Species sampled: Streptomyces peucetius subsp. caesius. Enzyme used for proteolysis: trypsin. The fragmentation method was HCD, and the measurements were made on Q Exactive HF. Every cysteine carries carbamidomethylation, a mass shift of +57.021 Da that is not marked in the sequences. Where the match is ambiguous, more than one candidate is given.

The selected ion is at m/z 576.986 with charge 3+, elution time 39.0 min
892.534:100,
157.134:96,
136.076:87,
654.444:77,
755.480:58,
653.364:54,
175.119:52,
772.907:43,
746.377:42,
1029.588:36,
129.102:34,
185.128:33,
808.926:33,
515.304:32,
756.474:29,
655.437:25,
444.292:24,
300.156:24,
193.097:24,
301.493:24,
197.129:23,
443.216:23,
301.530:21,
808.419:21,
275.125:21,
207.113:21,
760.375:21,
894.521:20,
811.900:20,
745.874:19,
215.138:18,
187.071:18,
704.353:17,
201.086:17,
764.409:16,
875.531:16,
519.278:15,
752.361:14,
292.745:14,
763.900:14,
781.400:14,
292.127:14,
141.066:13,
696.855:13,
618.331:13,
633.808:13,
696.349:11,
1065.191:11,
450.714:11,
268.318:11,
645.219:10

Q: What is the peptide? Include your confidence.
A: LADADTLHHTPIGVLR
Match probability: 99%
Runners-up: none in contention

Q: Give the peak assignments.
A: 892.534 [y8], 157.134 [a2], 755.480 [y7], 175.119 [y1], 772.907 [y14++], 1029.588 [y9], 185.128 [b2], 808.926 [y15++ M+1], 515.304 [y9++], 444.292 [y4], 300.156 [b3], 808.419 [y15++], 764.409 [y14-NH3++], 763.900 [y14-H2O++]

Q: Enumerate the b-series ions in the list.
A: b2 and b3.

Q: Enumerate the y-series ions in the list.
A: y1, y4, y7, y8, y9, y14 and y15.